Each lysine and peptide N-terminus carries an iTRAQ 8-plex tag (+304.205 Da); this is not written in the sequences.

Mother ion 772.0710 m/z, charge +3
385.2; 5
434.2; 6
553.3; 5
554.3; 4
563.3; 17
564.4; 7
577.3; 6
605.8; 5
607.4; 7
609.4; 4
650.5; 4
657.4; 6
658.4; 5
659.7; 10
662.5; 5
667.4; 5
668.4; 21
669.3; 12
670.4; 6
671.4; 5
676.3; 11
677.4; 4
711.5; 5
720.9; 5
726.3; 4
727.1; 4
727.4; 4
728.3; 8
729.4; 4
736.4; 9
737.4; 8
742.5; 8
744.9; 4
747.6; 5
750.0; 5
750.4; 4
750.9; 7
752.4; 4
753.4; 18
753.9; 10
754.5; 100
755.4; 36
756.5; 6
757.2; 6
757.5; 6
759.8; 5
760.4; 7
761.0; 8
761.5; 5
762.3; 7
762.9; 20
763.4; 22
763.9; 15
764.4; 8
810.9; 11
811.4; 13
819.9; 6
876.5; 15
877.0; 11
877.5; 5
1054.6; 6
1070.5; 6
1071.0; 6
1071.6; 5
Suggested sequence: APVDFGYVGIDSILEQMR (high, 90%)
Calculated monoisotopic mass: 2313.1982 Da
Precursor error: -3.0 ppm
Matched intensity: 33%
Cleavages seen: 6 of 17
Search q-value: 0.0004
From protein: Septin-9 (SEPTIN9, Q9UHD8)
Protein positions: 272-289
Taxon: Homo sapiens
Observed mass: 2313.191 Da
Peak identities: 434.2 -> y3; 563.3 -> y4; 676.3 -> y5; 876.5 -> y7; 1054.6 -> b7; 763.4 -> b12++; 754.5 -> b12-H2O++; 810.9 -> b13-H2O++; 564.4 -> y4 iso1; 677.4 -> y5 iso1

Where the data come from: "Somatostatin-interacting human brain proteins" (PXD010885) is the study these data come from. Sample origin: Homo sapiens. Experimental condition: material: brain frontal lobe extract; clinical group: non-dementia postmortem; extract: streptavidin affinity capture eluate with biotinylated somatostatin peptide baits; mixed baits: SST28, SST14, SST14Δ7–10 control. The digesting enzyme was trypsin. Fragment spectra were generated by CID and measured on Orbitrap Fusion ETD. Expect fragment mass errors of up to 0.5 m/z.